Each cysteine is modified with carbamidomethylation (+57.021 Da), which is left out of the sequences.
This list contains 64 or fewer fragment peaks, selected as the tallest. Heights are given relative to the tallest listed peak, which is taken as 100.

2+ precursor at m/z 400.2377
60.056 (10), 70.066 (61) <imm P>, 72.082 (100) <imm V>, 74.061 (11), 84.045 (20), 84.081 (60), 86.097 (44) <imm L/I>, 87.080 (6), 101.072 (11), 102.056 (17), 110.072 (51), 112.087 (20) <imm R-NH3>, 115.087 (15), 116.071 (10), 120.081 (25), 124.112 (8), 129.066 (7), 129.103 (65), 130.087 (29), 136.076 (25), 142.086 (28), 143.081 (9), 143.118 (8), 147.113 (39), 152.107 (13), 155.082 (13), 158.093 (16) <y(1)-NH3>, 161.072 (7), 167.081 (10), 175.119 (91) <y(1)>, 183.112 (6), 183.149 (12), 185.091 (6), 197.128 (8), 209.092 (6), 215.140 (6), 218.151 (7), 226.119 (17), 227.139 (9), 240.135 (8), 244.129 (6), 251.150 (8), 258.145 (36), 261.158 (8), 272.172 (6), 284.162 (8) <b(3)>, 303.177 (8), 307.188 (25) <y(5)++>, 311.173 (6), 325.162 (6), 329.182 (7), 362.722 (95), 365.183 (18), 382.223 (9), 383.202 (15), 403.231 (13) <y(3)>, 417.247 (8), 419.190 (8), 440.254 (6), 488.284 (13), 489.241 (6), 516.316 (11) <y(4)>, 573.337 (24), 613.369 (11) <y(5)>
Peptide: SVPIDIR (strong)
Formula: C35H62N10O11
Precursor mass error: +1.1 ppm
Bond coverage: 4 of 6

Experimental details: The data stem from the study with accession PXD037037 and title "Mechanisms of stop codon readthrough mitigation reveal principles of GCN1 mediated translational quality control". The study's record names Caenorhabditis elegans and Homo sapiens. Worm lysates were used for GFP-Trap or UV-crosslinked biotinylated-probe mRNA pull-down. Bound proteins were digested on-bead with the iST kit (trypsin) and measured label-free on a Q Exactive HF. Digestion: trypsin. Run on Q Exactive HF, fragmented with HCD.